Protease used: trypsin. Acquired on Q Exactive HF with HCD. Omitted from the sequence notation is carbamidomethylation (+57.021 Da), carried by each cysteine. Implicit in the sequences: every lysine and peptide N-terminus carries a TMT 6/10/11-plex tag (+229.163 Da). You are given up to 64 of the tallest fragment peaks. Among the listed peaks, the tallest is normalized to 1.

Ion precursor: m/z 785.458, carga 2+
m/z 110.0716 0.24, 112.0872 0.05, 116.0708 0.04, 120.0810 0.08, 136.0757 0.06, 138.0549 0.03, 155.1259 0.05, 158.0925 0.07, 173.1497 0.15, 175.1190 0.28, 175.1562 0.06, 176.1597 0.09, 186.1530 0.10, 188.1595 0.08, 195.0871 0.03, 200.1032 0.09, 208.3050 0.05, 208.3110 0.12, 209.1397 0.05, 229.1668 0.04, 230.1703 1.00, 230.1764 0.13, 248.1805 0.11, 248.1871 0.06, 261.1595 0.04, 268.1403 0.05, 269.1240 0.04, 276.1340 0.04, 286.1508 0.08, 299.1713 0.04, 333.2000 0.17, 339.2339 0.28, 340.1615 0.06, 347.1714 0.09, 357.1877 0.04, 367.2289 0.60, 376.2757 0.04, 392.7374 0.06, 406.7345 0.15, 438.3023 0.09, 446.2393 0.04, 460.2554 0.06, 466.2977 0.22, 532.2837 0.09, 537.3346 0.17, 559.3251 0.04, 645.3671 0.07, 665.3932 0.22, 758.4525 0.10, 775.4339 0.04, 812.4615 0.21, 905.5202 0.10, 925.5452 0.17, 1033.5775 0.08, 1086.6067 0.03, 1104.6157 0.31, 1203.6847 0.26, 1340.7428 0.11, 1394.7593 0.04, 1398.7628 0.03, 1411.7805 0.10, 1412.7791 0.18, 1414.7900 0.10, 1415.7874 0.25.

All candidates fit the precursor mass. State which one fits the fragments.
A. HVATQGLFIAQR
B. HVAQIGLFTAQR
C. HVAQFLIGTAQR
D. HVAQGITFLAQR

C, which is HVAQFLIGTAQR. Compare the matched b and y ions: 7 for A, 9 for B, 14 for C and 9 for D.

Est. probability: 0.99
Fragment assignments: 230.1703 = whole tag; 367.2289 = b1; 1104.6157 = y10; 339.2339 = a1; 175.1190 = y1; 1203.6847 = y11; 110.0716 = imm(H); 466.2977 = b2; 665.3932 = b4; 812.4615 = b5; 537.3346 = b3; 925.5452 = b6; 905.5202 = y8; 758.4525 = y7; 532.2837 = y5; 347.1714 = int(AQF); 438.3023 = a2; 200.1032 = int(AQ); 120.0810 = imm(F); 1033.5775 = y9; 286.1508 = y2-NH3; 158.0925 = y1-NH3; 645.3671 = y6; 460.2554 = int(AQFL); 112.0872 = imm(R-NH3); 299.1713 = int(VAQ); 261.1595 = int(FL); 357.1877 = y3-NH3; 276.1340 = int(QF); 446.2393 = int(VAQF); 1086.6067 = y10-H2O